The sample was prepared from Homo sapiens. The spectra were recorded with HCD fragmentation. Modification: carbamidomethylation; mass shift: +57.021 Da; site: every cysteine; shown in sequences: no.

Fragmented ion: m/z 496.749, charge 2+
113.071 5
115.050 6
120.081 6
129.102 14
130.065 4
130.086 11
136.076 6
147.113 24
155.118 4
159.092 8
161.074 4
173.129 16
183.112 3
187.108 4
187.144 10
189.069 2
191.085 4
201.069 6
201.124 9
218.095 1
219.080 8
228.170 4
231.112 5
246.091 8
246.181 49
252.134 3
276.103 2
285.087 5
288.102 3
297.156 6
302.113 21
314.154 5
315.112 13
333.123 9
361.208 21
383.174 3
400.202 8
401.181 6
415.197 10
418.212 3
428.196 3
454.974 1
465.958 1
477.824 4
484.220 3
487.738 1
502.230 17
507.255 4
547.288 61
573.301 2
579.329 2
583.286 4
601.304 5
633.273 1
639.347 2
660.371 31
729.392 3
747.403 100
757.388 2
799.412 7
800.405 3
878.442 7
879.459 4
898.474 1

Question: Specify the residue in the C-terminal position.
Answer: It is lysine (K).

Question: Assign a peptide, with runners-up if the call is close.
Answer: {"GGMSIWDVK": "99%"}

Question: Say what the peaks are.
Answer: b2 115.050; y1-H2O 129.102; y1-NH3 130.086; y1 147.113; imm W 159.092; internal GM-CO 161.074; internal SI-CO 173.129; internal SI-H2O 183.112; internal GM 189.069; internal MS-CO 191.085; internal MS-H2O 201.069; internal SI 201.124; a3 218.095; internal MS 219.080; y2-H2O 228.170; b3 246.091; y2 246.181; internal GMS 276.103; internal WD 302.113; b4-H2O 315.112; b4 333.123; y3 361.208; internal WDV 401.181; internal IWD 415.197; b5-H2O 428.196; precursor-H2O^2 487.738; internal SIWD 502.230; y4 547.288; y5 660.371; y6-H2O 729.392; y6 747.403; y7 878.442